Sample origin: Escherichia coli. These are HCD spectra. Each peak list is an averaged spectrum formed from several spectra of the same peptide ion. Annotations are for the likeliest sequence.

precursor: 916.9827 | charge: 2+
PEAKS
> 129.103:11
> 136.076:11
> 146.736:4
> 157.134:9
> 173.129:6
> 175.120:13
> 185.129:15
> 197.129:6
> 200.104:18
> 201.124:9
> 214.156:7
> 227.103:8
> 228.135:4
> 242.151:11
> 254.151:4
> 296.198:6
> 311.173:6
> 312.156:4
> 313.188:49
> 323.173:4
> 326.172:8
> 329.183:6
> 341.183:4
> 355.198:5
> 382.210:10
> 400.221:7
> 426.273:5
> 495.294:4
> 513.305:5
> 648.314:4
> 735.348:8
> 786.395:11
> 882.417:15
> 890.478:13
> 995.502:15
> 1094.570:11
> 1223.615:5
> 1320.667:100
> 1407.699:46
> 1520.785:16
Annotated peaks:
mz,ion
175.12,y1 +R
648.31,y4 +FYY
735.35,y5 +S
882.42,y6 +F
995.50,y7 +I
1094.57,y8 +V
1223.62,y9 +E
1320.67,y10 +P
1407.70,y11 +S
1520.79,y12 +L
185.13,b2 +IA
313.19,b3 +Q
426.27,b4 +L
513.31,b5 +S
495.29,b5-H2O
157.13,a2
173.13,internal LS-CO
200.10,internal AQ
201.12,internal LS
214.16,internal QL-CO
227.10,internal PE
242.15,internal QL
311.17,internal QLS-H2O
326.17,internal PEV
329.18,internal QLS
400.22,internal AQLS
136.08,imm(Y)
Call: IAQLSPEVIFSFYYR - very high
Modifications: none
Elemental formula: C89H129N19O23
Theoretical neutral mass: 1831.9509 Da
Bonds covered: 11 of 14
Residues whose order the peaks leave open: I1-A2, F12-Y14